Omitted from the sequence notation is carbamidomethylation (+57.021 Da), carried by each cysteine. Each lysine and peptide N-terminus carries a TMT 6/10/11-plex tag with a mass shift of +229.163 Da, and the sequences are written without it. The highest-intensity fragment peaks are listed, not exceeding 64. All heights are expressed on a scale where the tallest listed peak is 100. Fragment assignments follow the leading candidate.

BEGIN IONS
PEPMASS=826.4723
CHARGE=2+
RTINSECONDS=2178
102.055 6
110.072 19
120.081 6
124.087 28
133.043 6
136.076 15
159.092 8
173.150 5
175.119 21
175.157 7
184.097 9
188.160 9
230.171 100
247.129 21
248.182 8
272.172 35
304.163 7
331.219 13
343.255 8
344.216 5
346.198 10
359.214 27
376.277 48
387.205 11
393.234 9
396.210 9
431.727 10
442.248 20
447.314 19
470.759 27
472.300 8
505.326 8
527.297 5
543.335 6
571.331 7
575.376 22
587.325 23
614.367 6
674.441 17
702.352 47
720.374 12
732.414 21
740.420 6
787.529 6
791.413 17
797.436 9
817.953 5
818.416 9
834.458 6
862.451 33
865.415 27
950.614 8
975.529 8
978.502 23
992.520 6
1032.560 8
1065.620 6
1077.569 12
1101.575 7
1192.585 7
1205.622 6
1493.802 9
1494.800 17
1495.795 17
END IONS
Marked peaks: 102.055 -> imm. E, 136.076 -> imm. Y, 230.171 -> tag ion, 331.219 -> a1, 359.214 -> b1, 376.277 -> y1, 447.314 -> y2, 472.300 -> b2, 575.376 -> y3, 587.325 -> b3, 674.441 -> y4, 702.352 -> b4, 787.529 -> y5, 817.953 -> prec-NH3++, 865.415 -> b5, 978.502 -> b6, 1065.620 -> y7, 1077.569 -> b7, 1205.622 -> b8
Proposed sequence: EIDDYIVQAK
Estimated confidence: secure, 99%
Modifications: only the fixed ones | Chemical formula: C69[13C]8H124N14[15N]2O23 | Theoretical neutral mass: 1650.9234 Da | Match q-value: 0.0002 | Protein's organism: Homo sapiens | Residues the ladder does not order: none

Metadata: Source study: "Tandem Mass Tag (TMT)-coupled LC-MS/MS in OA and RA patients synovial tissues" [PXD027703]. Sample organism: Homo sapiens. Sample details: run type: fraction series; material: synovial tissue; mixed groups: rheumatoid arthritis pools and osteoarthritis pools; extract: high pH reversed-phase peptide fraction. Proteins were subjected to digestion with trypsin. Fragment spectra were generated by HCD and measured on Q Exactive.